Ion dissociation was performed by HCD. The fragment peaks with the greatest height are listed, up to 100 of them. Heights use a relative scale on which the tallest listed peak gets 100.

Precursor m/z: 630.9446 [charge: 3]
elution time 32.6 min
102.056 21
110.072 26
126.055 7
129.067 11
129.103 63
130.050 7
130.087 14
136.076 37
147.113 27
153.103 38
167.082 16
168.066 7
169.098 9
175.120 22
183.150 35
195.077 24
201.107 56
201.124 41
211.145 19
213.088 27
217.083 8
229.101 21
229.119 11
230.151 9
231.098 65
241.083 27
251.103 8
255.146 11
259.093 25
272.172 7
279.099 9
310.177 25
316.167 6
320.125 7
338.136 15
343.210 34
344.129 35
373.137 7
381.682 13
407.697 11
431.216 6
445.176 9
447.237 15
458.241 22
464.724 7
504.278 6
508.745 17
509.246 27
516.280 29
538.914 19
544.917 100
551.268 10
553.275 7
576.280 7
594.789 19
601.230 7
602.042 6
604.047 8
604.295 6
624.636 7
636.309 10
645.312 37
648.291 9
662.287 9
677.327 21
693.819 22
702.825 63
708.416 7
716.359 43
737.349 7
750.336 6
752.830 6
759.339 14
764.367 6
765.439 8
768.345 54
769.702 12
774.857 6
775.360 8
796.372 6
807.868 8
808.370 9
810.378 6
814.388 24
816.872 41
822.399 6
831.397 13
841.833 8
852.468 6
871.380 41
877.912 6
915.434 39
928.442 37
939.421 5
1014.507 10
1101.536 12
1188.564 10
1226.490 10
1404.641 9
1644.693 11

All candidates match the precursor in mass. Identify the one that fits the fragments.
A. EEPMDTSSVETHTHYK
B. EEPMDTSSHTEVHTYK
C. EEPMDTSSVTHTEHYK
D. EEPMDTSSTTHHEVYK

C (EEPMDTSSVTHTEHYK). How many b and y ions does each candidate match? 15 for A, 13 for B, 19 for C and 13 for D.

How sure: 99%
Annotation:
ion	m/z
a1	102.056
H immonium	110.072
y1-H2O	129.103
y1-NH3	130.087
Y immonium	136.076
y1	147.113
a2	231.098
b2-H2O	241.083
b2	259.093
y2	310.177
b3-H2O	338.136
internal-PMD	344.129
y6^2+	407.697
internal-PMDT	445.176
y3	447.237
y14^3+	544.917
y9^2+	551.268
y4	576.280
y10^2+	594.789
y11-H2O^2+	636.309
y11^2+	645.312
y5	677.327
y12-H2O^2+	693.819
y12^2+	702.825
y13-H2O^2+	759.339
y13^2+	768.345
y6-H2O	796.372
y14-H2O^2+	807.868
y14-H2O^2+ 13C	808.370
y6	814.388
y14^2+	816.872
y7	915.434
y8	1014.507
y9	1101.536
y10	1188.564
y12	1404.641